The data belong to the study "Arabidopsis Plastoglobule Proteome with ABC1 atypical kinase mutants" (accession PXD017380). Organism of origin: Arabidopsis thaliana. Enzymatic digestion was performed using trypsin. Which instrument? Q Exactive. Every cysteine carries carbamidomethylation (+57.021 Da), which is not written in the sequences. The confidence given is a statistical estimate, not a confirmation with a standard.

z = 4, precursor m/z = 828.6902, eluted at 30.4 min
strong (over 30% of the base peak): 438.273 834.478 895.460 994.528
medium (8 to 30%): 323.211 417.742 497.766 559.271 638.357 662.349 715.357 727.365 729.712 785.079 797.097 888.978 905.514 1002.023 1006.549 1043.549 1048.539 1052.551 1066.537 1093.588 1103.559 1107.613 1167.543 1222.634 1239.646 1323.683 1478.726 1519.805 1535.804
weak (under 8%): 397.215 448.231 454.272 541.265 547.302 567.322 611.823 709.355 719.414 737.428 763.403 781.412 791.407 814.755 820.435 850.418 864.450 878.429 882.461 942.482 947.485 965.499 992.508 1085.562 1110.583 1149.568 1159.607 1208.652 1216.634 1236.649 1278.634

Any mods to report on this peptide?
No reportable modification.

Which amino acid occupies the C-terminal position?
Proline, symbol P.

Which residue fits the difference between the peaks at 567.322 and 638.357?
The distance between the peaks is 71.035, which fits the residue mass of alanine (A), 71.037.

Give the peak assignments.
438.273 -> y(4); 567.322 -> y(5) +E; 638.357 -> y(6) +A; 737.428 -> y(7) +V; 834.478 -> y(8) +P; 417.742 -> y(8)++; 905.514 -> y(9) +A; 1006.549 -> y(10) +T; 1107.613 -> y(11) +T; 1208.652 -> y(12) +T; 1535.804 -> y(15) +PET; 1159.607 -> y(22)++; 559.271 -> b(5); 727.365 -> b(7) +PA; 895.460 -> b(9) +PA; 448.231 -> b(9)++; 994.528 -> b(10) +V; 497.766 -> b(10)++; 1093.588 -> b(11) +V; 547.302 -> b(11)++; 1222.634 -> b(12) +E; 611.823 -> b(12)++; 1323.683 -> b(13) +T; 662.349 -> b(13)++; 1519.805 -> b(15) +PV; 888.978 -> b(17)++ +KE; 1002.023 -> b(19)++ +PE; 1052.551 -> b(20)++ +T; 1239.646 -> b(24)++; 323.211 -> y(3)-H2O; 719.414 -> y(7)-H2O; 541.265 -> b(5)-H2O; 709.355 -> b(7)-H2O; 878.429 -> b(9)-NH3; 1043.549 -> b(20)-H2O++

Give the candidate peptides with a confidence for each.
{"KEEATPAPAVVETPVKEPETTTTAPVAEPPKP": 0.99}